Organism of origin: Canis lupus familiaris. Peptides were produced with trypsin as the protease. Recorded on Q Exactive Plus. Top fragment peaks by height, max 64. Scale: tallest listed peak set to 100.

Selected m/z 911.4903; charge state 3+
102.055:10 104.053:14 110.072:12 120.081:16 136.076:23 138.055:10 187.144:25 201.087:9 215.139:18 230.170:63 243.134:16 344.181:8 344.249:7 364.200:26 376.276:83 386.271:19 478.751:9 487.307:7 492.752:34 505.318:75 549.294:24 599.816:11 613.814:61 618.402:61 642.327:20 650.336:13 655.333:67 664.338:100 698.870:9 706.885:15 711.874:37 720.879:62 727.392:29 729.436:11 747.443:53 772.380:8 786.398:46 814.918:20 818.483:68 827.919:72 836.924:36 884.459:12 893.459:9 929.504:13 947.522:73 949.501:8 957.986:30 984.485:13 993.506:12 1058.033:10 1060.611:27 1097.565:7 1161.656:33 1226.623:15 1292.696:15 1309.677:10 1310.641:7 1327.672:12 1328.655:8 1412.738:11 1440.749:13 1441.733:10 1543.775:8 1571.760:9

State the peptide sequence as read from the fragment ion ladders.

For the precursor at m/z 911.4903 in charge state 3+, the neutral mass is 2731.449 Da.

Beginning at water plus a proton (19.018), read the y ions from the C-terminus:
y1 376.276: +357.258 = K(+229.16)
y2 505.318: +129.042 = E
y3 618.402: +113.084 = L/I
y4 747.443: +129.041 = E
y5 818.483: +71.040 = A
y6 947.522: +129.039 = E
y7 1060.611: +113.089 = L/I
y8 1161.656: +101.045 = T
y9 1292.696: +131.040 = M
Spacing between the final y ion and MH+: 1439.76 = unidentified residues

From a start of one proton (1.007), the b ions read from the N-terminal end:
b1 386.271: +385.264 = R with the terminal +229.16
b(n) 727.392: +341.121 = unidentified residues
b(n) 1226.623: +499.231 = unidentified residues
b(n) 1327.672: +101.049 = T
b(n) 1440.749: +113.077 = L/I

Partial sequence: [TMT6plex]-R[341.121][499.231]TLMTLEAELEK[TMT6plex]. I and L are not distinguished.

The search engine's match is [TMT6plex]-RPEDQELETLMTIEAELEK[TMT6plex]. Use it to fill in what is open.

341.121 Da is PED, whose residues add up to 341.122.
499.231 Da is QELE, whose residues add up to 499.228.
The peptide's calculated mass is 2731.436 Da.

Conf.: 0.99
Assigned peaks: 664.34 -> b9++, 376.28 -> y1+, 505.32 -> y2+, 947.52 -> y6+, 827.92 -> b12-H2O++, 818.48 -> y5+, 655.33 -> b9-H2O++, 230.17 -> whole tag, 720.88 -> b10++, 613.81 -> b8++, 618.40 -> y3+, 747.44 -> y4+, 786.40 -> b11++, 711.87 -> b10-H2O++, 836.92 -> b12++, 492.75 -> b6++, 1161.66 -> y8+, 957.99 -> b14++, 727.39 -> b4+, 1060.61 -> y7+, 364.20 -> b4++, 187.14 -> internal TL-CO, 549.29 -> b7++, 386.27 -> b1+, 215.14 -> internal TL, 243.13 -> internal EL, 1292.70 -> y9+, 1226.62 -> b8+, 104.05 -> M immonium, 1440.75 -> b10+, 1327.67 -> b9+, 884.46 -> b13-H2O++, 993.51 -> b15++, 729.44 -> y4-H2O+, 102.06 -> E immonium, 1058.03 -> b16++, 201.09 -> internal EA, 893.46 -> b13++, 344.18 -> internal LET, 1310.64 -> b9-NH3+, 487.31 -> y2-H2O+